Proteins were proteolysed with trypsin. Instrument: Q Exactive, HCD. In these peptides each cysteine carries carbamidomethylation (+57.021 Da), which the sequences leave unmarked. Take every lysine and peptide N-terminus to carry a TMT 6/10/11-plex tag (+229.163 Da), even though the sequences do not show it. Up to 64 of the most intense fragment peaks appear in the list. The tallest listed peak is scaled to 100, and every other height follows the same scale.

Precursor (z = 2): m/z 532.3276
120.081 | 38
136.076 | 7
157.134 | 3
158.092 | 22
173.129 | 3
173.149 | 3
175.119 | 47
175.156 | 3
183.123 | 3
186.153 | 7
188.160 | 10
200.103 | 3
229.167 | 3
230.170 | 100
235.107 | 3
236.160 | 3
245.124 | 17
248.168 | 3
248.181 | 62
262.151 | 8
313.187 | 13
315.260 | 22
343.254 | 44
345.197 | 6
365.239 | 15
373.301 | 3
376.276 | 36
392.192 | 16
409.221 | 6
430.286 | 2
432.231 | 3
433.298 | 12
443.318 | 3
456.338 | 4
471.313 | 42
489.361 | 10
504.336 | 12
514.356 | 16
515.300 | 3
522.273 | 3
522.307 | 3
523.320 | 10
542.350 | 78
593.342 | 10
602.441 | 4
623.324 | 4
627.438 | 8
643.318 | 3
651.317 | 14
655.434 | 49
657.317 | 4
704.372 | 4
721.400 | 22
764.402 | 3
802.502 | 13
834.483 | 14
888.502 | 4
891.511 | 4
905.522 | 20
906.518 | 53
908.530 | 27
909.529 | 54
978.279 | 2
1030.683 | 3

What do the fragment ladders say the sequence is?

The precursor, m/z 532.3276 with charge state 2+, has neutral mass 1062.641 Da.

y series read C-terminus first; origin at water plus a proton (19.018):
y1 175.119: +156.101 = R
y2 262.151: +87.032 = S
y3 409.221: +147.070 = F
y4 522.307: +113.086 = L/I
y5 593.342: +71.035 = A
y6 721.400: +128.058 = Q
The gap from the last y ion to the whole peptide (MH+) is 342.25, which corresponds to L/I with the terminal +229.16

b series, read from the N-terminus, beginning at a proton (1.007):
b1 343.254: +342.247 = L/I with the terminal +229.16
b2 471.313: +128.059 = Q
b3 542.350: +71.037 = A
b4 655.434: +113.084 = L/I
b5 802.502: +147.068 = F
Step from the final b ion to the whole peptide (MH+ - H2O): 243.14 = maybe R + S; order not shown

For the matched peptide, LQAIFSR, the calculated mass is 1062.639 Da. The ladders do not distinguish L from I.

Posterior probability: 99%
Peak assignments: {"175.119": "y1", "262.151": "y2", "409.221": "y3", "522.307": "y4", "593.342": "y5", "721.400": "y6", "343.254": "b1", "471.313": "b2", "542.350": "b3", "655.434": "b4", "802.502": "b5", "158.092": "y1-17", "245.124": "y2-17", "392.192": "y3-17", "704.372": "y6-17", "315.260": "a1", "443.318": "a2", "514.356": "a3", "627.438": "a4", "523.320": "precursor-18^2", "200.103": "int QA", "235.107": "int FS", "313.187": "int QAI", "120.081": "imm F", "230.170": "cleaved tag"}